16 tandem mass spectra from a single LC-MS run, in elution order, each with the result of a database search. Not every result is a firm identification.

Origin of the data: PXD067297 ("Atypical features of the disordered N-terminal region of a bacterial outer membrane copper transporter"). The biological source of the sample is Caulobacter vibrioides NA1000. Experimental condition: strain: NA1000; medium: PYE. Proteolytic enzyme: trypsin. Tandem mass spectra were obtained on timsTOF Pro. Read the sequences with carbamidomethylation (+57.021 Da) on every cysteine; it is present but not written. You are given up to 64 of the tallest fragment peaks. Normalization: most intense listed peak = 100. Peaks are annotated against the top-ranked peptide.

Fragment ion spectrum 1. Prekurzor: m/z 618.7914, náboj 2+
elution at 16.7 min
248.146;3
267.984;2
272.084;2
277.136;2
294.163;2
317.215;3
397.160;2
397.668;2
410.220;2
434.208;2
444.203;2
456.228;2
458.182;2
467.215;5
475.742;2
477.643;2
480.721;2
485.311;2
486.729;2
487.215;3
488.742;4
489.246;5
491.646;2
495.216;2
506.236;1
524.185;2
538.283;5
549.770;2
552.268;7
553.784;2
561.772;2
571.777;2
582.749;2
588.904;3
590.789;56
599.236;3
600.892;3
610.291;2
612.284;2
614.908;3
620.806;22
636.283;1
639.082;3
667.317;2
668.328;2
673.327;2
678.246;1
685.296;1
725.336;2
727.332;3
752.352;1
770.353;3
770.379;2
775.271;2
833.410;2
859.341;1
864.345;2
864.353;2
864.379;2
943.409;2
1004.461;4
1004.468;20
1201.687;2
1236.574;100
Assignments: 277.136 -> b2-NH3 | 294.163 -> b2 | 434.208 -> b7++ | 467.215 -> y4 | 506.236 -> b4 | 552.268 -> b9++ | 752.352 -> b6-H2O | 770.353 -> b6 | 943.409 -> y8 | 1004.468 -> b8 | 1236.574 -> precursor
Best match: HRPDYTPHVD
Confidence: moderate, 75%

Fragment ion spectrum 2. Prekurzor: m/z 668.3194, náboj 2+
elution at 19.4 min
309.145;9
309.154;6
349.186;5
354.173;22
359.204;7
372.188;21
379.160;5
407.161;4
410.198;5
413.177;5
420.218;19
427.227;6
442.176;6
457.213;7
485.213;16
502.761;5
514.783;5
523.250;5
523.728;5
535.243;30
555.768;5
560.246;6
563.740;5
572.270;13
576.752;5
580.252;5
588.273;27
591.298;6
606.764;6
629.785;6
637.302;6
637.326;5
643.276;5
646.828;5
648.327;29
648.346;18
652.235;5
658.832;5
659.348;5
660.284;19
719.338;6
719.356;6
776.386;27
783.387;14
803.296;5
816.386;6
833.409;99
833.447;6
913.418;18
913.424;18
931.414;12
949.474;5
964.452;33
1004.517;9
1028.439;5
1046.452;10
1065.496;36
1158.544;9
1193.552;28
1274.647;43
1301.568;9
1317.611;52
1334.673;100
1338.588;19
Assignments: 349.186 -> y3 | 354.173 -> b4-H2O | 372.188 -> b4 | 420.218 -> y4 | 485.213 -> b5-H2O | 535.243 -> y5 | 560.246 -> b6 | 588.273 -> y11-H2O++ | 648.327 -> y6 | 776.386 -> y7 | 816.386 -> y8-NH3 | 833.409 -> y8 | 964.452 -> y9 | 1065.496 -> y10 | 1193.552 -> y11
Best match: AAQTMGQIDASSR
Confidence: very high, 99%

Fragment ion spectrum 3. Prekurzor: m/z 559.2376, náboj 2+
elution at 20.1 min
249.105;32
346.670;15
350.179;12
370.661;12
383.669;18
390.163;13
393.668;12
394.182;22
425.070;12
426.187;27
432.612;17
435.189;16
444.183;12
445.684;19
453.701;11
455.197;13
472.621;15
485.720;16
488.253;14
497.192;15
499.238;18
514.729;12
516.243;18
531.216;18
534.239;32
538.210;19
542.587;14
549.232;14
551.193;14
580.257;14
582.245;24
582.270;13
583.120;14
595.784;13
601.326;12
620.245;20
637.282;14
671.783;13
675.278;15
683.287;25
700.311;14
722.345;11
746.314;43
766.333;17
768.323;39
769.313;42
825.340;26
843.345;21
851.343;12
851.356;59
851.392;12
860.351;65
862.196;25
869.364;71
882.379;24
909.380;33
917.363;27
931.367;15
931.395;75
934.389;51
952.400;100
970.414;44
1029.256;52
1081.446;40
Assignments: 249.105 -> y2 | 394.182 -> ANAH internal | 426.187 -> b8-H2O++ | 435.189 -> b8++ | 485.720 -> b9++ | 538.210 -> y5 | 580.257 -> b5 | 637.282 -> b6 | 675.278 -> y6 | 746.314 -> y7 | 768.323 -> b7 | 843.345 -> y8-NH3 | 851.356 -> b8-H2O | 860.351 -> y8 | 869.364 -> b8 | 931.395 -> y9 | 952.400 -> b9-H2O | 970.414 -> b9
Best match: WANAHGMTTE
Confidence: very high, 99%

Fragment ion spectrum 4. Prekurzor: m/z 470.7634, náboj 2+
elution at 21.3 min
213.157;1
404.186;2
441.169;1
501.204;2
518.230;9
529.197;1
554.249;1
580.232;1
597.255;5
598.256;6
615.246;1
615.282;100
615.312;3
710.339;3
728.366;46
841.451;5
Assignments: 213.157 -> b2 | 404.186 -> y3 | 441.169 -> PNND internal | 501.204 -> y4-NH3 | 518.230 -> y4 | 598.256 -> y5-NH3 | 615.282 -> y5 | 728.366 -> y6 | 841.451 -> y7
Best match: VILPNNDR
Confidence: very high, 99%

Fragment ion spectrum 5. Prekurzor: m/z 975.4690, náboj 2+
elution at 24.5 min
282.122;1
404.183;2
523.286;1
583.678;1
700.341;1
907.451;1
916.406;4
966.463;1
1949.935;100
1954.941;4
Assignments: 282.122 -> b3 | 700.341 -> b7 | 916.406 -> b9 | 966.463 -> precursor-H2O++ | 1949.935 -> precursor
Best match: HGSGVYVTDAPRPEAPAPE
Confidence: low, 60%

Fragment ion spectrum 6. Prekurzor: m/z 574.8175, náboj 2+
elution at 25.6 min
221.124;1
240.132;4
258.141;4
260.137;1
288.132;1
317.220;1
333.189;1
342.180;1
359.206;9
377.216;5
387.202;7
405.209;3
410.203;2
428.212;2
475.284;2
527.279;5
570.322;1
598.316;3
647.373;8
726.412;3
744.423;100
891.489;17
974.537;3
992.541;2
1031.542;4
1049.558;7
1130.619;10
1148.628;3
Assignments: 240.132 -> b3-H2O | 258.141 -> b3 | 317.220 -> y3 | 377.216 -> a4 | 387.202 -> b4-H2O | 405.209 -> b4 | 428.212 -> PATSA internal | 475.284 -> y5 | 527.279 -> PATSAV internal | 647.373 -> y7 | 726.412 -> y8-H2O | 744.423 -> y8 | 891.489 -> y9 | 974.537 -> y10-H2O | 992.541 -> y10 | 1031.542 -> y11-H2O | 1049.558 -> y11 | 1148.628 -> precursor
Best match: VGTFPATSAVAK
Confidence: very high, 99%

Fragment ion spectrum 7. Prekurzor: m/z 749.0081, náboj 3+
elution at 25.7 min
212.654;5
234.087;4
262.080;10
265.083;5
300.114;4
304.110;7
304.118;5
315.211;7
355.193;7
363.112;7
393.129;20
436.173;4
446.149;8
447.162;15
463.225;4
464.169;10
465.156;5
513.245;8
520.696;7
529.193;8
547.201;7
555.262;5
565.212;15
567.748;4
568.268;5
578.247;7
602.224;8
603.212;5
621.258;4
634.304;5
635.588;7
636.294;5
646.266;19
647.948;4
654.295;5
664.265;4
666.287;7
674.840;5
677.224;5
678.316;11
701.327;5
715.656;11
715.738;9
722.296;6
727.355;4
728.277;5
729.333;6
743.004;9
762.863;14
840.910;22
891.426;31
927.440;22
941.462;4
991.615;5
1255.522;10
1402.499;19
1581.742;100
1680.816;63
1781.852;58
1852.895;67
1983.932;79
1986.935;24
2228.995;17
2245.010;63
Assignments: 234.087 -> a2 | 393.129 -> b3 | 446.149 -> b4-H2O | 464.169 -> b4 | 547.201 -> b5-H2O | 565.212 -> b5 | 568.268 -> y10-H2O++ | 634.304 -> y11++ | 646.266 -> b6-H2O | 727.355 -> y13++ | 743.004 -> precursor-H2O+++ | 762.863 -> y14++ | 840.910 -> y16++ | 891.426 -> y17++ | 941.462 -> y8 | 1581.742 -> y15 | 1680.816 -> y16 | 1781.852 -> y17 | 1852.895 -> y18 | 1983.932 -> y19 | 2245.010 -> precursor
Best match: TCMATVGAVSNPDHMNQNLGK
Confidence: high, 90%

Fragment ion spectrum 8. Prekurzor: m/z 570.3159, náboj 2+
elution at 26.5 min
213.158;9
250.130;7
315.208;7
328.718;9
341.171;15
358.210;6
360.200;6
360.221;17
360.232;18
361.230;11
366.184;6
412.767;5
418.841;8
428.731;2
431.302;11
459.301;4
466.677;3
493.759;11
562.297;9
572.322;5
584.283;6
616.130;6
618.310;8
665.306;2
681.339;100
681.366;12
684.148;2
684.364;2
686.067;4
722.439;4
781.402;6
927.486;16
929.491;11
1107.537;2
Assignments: 213.158 -> b2 | 341.171 -> y7++ | 360.232 -> b3 | 366.184 -> y3-NH3 | 431.302 -> a4 | 459.301 -> b4 | 584.283 -> y6 | 681.339 -> y7 | 927.486 -> y9
Best match: VLFVPGGSAHR
Confidence: low, 60%

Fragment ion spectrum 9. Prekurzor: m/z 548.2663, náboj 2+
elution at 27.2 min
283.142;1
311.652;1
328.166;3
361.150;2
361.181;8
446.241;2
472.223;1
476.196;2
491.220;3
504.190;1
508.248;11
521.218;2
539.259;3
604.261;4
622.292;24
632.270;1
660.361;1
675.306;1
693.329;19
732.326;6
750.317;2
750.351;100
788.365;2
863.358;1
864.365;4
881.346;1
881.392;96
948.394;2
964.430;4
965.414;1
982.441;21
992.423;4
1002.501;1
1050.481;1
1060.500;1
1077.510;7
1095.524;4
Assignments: 311.652 -> y5++ | 328.166 -> b3-H2O | 361.150 -> TMGA internal | 361.181 -> y3 | 491.220 -> y4-NH3 | 508.248 -> y4 | 539.259 -> precursor-H2O++ | 622.292 -> y5 | 693.329 -> y6 | 750.351 -> y7 | 788.365 -> b8-H2O | 864.365 -> y8-NH3 | 881.392 -> y8 | 964.430 -> y9-H2O | 965.414 -> y9-NH3 | 982.441 -> y9 | 1095.524 -> precursor
Best match: LTMGANFADR
Confidence: very high, 99%

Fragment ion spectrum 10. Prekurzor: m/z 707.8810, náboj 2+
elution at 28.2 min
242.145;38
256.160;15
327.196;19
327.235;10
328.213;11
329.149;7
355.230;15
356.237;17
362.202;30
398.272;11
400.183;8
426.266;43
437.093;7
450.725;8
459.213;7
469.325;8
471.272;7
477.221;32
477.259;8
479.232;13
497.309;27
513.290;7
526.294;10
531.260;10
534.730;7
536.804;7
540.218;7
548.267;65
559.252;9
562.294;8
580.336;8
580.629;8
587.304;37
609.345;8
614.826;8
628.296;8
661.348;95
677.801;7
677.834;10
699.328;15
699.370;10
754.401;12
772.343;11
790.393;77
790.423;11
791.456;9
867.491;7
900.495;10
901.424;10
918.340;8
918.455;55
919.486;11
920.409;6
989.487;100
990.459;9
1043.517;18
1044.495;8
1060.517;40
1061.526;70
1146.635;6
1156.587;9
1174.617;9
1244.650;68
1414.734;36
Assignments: 327.235 -> a4 | 355.230 -> b4 | 362.202 -> y4 | 398.272 -> a5 | 400.183 -> AAQQ(deam) internal | 426.266 -> b5 | 450.725 -> y9-H2O++ | 459.213 -> y5-H2O | 477.221 -> y5 | 497.309 -> b6 | 548.267 -> y6 | 587.304 -> y12++ | 661.348 -> y7 | 699.370 -> precursor-NH3++ | 754.401 -> b8 | 790.393 -> y8 | 867.491 -> b9 | 901.424 -> y9-NH3 | 918.455 -> y9 | 989.487 -> y10 | 1043.517 -> y11-NH3 | 1060.517 -> y11 | 1156.587 -> y12-NH3 | 1244.650 -> y13
Best match: AVALAAQQ(deam)IADGSAK
Confidence: very high, 99%

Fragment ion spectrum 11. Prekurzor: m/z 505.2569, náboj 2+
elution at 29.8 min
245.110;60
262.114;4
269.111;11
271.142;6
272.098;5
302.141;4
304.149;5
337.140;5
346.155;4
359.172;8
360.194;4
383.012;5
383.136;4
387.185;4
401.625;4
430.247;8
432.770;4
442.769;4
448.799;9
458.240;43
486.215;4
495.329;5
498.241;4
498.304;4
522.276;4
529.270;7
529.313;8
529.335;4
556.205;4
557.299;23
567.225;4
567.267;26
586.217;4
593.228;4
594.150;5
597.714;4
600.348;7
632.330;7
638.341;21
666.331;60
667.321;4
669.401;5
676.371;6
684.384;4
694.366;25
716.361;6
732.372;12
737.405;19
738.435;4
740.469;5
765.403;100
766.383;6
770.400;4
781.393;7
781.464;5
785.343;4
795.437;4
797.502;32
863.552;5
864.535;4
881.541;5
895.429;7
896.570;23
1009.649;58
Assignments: 245.110 -> y2 | 359.172 -> PFGG internal | 458.240 -> PFGGV internal | 557.299 -> y6 | 567.267 -> b6 | 638.341 -> a7 | 666.331 -> b7 | 737.405 -> a8 | 765.403 -> b8
Best match: HAPFGGVVPE
Confidence: low, 50%

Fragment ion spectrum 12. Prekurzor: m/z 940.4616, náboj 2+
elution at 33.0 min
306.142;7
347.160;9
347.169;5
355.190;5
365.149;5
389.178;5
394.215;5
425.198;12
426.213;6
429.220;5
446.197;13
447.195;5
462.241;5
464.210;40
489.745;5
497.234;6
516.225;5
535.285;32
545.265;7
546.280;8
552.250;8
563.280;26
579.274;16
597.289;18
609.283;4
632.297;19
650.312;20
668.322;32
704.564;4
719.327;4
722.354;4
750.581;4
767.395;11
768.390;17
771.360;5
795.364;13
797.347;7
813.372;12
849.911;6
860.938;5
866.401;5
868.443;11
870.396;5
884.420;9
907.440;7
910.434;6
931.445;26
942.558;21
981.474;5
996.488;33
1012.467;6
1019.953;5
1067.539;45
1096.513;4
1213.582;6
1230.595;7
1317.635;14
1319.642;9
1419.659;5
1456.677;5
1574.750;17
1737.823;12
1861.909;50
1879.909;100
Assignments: 306.142 -> b3 | 389.178 -> b4-H2O | 425.198 -> y3 | 446.197 -> b5-H2O | 464.210 -> b5 | 489.745 -> y9-H2O++ | 535.285 -> a6 | 545.265 -> b6-H2O | 563.280 -> b6 | 579.274 -> y5-H2O | 597.289 -> y5 | 632.297 -> b7-H2O | 650.312 -> b7 | 668.322 -> y6 | 767.395 -> y7 | 795.364 -> b8-H2O | 813.372 -> b8 | 866.401 -> b9-H2O | 868.443 -> y8 | 884.420 -> b9 | 931.445 -> precursor-H2O++ | 996.488 -> y9 | 1012.467 -> b10 | 1067.539 -> y10 | 1096.513 -> b11-NH3 | 1213.582 -> y11-NH3 | 1230.595 -> y11 | 1317.635 -> y12 | 1456.677 -> y14-NH3 | 1574.750 -> y15 | 1737.823 -> y16 | 1879.909 -> precursor
Best match: AAYTGVSYAQTVATAYDK
Confidence: very high, 99%

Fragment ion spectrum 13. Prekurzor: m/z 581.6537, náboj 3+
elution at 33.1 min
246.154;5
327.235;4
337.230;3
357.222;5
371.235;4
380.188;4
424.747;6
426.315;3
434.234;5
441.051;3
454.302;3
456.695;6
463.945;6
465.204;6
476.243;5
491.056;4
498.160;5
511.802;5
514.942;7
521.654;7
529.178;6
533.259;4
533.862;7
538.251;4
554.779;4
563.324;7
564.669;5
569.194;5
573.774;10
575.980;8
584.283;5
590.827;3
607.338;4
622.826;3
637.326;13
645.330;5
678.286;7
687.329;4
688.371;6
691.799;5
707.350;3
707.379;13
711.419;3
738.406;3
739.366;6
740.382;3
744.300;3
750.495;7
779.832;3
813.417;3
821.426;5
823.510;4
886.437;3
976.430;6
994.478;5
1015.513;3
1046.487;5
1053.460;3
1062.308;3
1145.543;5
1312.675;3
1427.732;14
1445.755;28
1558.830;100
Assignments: 454.302 -> b5 | 563.324 -> y4 | 575.980 -> precursor-NH3+++ | 590.827 -> b13++ | 645.330 -> y12++ | 707.379 -> y6 | 750.495 -> b8 | 821.426 -> y7 | 976.430 -> y9-NH3 | 1046.487 -> y10-H2O | 1427.732 -> y14-H2O | 1445.755 -> y14 | 1558.830 -> y15
Best match: ALLGVKPAGDNGSFLQR
Confidence: moderate, 70%

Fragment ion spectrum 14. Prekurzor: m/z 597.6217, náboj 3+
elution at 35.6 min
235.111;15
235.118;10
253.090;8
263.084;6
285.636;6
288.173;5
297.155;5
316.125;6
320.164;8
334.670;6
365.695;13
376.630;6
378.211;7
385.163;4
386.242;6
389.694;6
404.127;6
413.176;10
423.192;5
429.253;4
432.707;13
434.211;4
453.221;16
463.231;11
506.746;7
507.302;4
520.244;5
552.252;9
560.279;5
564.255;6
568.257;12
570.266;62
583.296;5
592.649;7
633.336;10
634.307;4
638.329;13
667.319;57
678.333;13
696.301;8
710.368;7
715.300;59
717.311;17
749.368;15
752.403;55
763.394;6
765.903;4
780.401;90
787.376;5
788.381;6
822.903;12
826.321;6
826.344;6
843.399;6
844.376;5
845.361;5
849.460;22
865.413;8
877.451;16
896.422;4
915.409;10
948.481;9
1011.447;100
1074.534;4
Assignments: 235.118 -> PH internal | 253.090 -> HD internal | 263.084 -> y2 | 285.636 -> b5++ | 297.155 -> PAQ internal | 413.176 -> y7-H2O++ | 434.211 -> AQPH internal | 453.221 -> PHFA internal | 552.252 -> b5-H2O | 570.266 -> b5 | 667.319 -> b6 | 678.333 -> PAQPHF internal | 715.300 -> y6 | 752.403 -> a7 | 780.401 -> b7 | 849.460 -> a8 | 877.451 -> b8 | 948.481 -> b9 | 1011.447 -> y9
Best match: FAVHDPLPAQPHFADE
Confidence: high, 90%

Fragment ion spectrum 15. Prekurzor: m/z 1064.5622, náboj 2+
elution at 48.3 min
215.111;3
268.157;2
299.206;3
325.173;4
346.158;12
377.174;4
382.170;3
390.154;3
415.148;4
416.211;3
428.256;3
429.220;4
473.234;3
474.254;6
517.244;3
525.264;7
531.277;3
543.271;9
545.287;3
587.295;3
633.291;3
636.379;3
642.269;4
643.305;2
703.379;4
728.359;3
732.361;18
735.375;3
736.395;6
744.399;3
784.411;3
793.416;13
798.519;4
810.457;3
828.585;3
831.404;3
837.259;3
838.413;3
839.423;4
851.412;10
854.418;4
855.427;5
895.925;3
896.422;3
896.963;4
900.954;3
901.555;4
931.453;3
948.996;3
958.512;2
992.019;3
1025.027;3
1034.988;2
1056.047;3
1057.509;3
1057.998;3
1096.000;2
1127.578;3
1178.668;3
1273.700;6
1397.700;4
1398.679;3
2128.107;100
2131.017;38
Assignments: 299.206 -> a3 | 346.158 -> y3 | 428.256 -> b4 | 474.254 -> y4 | 525.264 -> b5-H2O | 543.271 -> b5 | 736.395 -> y6 | 784.411 -> y14-H2O++ | 793.416 -> y14++ | 851.412 -> y7 | 855.427 -> b8 | 948.996 -> y17-H2O++ | 1056.047 -> precursor-NH3++ | 1273.700 -> y11 | 2128.107 -> precursor
Best match: VNLTDPSQPLLVDYVKPTE
Confidence: high, 90%

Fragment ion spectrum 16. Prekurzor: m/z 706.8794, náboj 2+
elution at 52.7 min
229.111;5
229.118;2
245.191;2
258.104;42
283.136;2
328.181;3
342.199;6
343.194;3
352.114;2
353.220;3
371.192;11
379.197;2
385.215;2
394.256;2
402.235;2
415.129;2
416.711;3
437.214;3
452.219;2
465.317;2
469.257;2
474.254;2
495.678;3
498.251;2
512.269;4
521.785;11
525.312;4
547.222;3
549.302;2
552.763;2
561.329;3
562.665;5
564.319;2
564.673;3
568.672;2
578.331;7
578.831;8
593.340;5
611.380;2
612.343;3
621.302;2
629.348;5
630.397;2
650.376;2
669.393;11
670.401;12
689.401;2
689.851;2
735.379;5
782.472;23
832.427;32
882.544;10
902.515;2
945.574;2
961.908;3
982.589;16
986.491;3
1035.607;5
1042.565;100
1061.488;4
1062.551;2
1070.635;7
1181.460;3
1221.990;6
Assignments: 258.104 -> b3 | 343.194 -> a4 | 353.220 -> AALP internal | 371.192 -> b4 | 416.711 -> y7++ | 437.214 -> y3 | 521.785 -> y9++ | 578.331 -> y10++ | 578.831 -> y10++ iso1 | 735.379 -> y6 | 832.427 -> y7 | 1042.565 -> y9
Best match: DAALPLPNALFDR
Confidence: low, 60%